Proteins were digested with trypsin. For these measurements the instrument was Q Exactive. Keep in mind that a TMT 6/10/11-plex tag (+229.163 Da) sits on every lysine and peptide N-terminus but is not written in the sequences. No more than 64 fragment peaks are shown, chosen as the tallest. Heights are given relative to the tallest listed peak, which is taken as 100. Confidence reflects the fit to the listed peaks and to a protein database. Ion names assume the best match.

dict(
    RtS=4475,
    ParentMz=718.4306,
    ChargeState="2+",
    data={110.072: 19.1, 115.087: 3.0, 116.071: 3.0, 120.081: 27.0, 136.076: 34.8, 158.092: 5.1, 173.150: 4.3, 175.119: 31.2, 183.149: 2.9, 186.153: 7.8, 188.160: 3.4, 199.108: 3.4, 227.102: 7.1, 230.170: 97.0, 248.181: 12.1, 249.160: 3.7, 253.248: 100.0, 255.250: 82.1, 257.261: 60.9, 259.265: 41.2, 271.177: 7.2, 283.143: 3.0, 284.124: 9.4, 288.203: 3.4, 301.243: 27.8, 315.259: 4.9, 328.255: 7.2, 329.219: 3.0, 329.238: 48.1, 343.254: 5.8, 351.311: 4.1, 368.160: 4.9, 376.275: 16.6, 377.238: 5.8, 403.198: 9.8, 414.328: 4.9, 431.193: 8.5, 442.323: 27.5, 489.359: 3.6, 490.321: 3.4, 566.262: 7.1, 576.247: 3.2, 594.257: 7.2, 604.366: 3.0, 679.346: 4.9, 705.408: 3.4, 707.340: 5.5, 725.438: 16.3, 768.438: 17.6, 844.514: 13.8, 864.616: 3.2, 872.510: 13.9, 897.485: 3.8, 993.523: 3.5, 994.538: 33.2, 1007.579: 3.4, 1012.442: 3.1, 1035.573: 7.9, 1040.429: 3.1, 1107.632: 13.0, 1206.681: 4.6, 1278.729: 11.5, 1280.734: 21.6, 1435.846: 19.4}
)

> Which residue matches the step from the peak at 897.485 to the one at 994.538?
Observed 97.053, residue mass 97.053, matched to proline (P).

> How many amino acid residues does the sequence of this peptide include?
10 residues.

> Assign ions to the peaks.
120.08 = Imm-F, 136.08 = Imm-Y, 158.09 = y1-NH3, 175.12 = y1, 230.17 = tag ion, 271.18 = y2-NH3, 284.12 = internal PEG, 288.20 = y2, 301.24 = a1, 329.24 = b1, 368.16 = internal GFY, 414.33 = a2, 431.19 = internal PEGF, 442.32 = b2, 594.26 = internal PEGFY, 707.34 = internal PEGFYI, 725.44 = b5, 768.44 = y6, 844.51 = a6, 872.51 = b6, 897.49 = y7, 994.54 = y8, 1007.58 = a7, 1035.57 = b7, 1107.63 = y9, 1435.85 = prec

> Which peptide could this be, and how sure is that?
1) VLPEGFYILR: near certain

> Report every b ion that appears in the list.
b1, b2, b5, b6 and b7.